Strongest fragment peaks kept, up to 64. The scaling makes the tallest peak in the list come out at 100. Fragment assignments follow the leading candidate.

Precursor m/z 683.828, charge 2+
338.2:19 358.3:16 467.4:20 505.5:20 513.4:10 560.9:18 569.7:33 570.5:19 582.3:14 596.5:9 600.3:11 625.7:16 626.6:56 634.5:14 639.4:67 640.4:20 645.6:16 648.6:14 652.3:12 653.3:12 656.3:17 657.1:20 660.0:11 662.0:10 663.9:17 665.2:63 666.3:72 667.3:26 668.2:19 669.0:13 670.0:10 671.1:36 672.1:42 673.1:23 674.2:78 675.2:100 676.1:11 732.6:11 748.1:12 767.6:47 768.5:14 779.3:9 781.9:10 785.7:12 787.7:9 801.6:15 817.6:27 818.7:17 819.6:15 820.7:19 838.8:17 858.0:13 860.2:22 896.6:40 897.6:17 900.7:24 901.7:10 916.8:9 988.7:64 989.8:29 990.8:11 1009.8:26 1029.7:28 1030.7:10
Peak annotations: 675.2 parent-H2O 2+; 639.4 y5; 626.6 y10 2+; 767.6 y6; 896.6 y7; 1029.7 b9; 1009.8 y8; 505.5 y8 2+; 640.4 y5 13C; 467.4 y3; 338.2 y2; 897.6 y7 13C; 358.3 b3; 768.5 y6 13C; 1030.7 b9 13C
Best match: DLELEKGDEYR [0.99]
PTMs: none | Share of listed intensity explained: 33% | Bond coverage: 7 of 10 | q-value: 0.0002 | Residues whose order the peaks leave open: L2-E3, G7-D8, Y10-R11

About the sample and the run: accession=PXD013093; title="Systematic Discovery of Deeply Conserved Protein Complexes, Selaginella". The sample was sourced from Selaginella moellendorffii. The sample: run type: fraction series; material: green tissue; extract: native protein extract, size exclusion chromatography; fraction: SEC fraction 23. Enzyme used for proteolysis: trypsin. For these measurements the instrument was Orbitrap Fusion Lumos. Fragments were measured at unit resolution, so match them within 0.5 m/z.